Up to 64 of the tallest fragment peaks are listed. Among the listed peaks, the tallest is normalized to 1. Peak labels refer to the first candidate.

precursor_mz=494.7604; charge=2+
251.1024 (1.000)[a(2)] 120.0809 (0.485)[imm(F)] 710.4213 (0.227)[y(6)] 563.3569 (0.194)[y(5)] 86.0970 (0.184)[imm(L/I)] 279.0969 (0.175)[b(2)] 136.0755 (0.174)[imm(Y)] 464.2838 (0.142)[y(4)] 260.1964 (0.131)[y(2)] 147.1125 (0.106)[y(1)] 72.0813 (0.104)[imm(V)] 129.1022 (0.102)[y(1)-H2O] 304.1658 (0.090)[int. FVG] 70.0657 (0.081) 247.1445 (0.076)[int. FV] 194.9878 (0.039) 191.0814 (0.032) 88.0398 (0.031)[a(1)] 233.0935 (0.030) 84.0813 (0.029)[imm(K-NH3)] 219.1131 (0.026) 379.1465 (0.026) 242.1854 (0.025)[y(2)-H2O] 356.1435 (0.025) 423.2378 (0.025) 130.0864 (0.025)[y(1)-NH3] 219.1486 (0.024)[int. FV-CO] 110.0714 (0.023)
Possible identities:
- DYFVGFLK: confident
Modifications: none
Chemical formula: C50H69N9O12
Theoretical neutral mass: 987.5066 Da
Explained intensity: 92%
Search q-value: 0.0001
Neutral mass: 987.506 Da

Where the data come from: The study asks how marine diatoms respond at the proteome level to scarce zinc and cobalt, and identifies two Zn/Co responsive proteins (ZCRP-A and ZCRP-B). In this dataset, Thalassiosira pseudonana cultures grown with added zinc (no cobalt) or with a range of added cobalt (no zinc) were analysed by label-free global proteomics. Experimental condition: organism: Thalassiosira pseudonana; strain: CCMP1335; material: whole cells; treatment: zinc added (no cobalt); time: log phase; medium: EDTA-buffered trace metal seawater medium. Proteins were subjected to digestion with trypsin. Instrument used: Q Exactive.